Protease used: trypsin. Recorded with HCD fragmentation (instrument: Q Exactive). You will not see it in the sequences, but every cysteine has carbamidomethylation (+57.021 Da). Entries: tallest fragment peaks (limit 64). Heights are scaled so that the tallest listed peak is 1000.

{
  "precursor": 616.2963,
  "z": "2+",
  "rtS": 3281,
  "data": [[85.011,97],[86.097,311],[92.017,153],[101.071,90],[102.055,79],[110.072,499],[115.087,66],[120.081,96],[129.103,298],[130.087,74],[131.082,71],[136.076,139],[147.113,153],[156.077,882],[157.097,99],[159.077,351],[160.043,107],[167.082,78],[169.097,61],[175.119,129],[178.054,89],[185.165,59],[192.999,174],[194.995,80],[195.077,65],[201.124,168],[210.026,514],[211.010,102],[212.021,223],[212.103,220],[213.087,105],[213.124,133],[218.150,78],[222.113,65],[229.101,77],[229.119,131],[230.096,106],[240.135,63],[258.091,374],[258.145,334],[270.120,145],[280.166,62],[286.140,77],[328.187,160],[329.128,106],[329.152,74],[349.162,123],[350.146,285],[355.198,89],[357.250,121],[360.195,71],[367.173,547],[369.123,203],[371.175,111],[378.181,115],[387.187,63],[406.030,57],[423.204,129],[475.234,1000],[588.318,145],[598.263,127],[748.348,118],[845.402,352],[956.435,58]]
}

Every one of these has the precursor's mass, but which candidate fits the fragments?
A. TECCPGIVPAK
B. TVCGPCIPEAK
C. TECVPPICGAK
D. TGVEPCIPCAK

TGVEPCIPCAK, candidate D.

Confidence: confident
Assignments: 86.097 immonium L/I, 102.055 immonium E, 129.103 y1-H2O, 130.087 y1-NH3, 131.082 a2, 147.113 y1, 159.077 b2, 201.124 y2-NH3, 218.150 y2, 240.135 b3-H2O, 258.145 b3, 286.140 int(GVE), 329.128 int(PCA), 371.175 int(PCI), 378.181 y3, 387.187 b4, 423.204 y7²⁺, 475.234 y4, 588.318 y5, 748.348 y6, 845.402 y7, 956.435 y8-H2O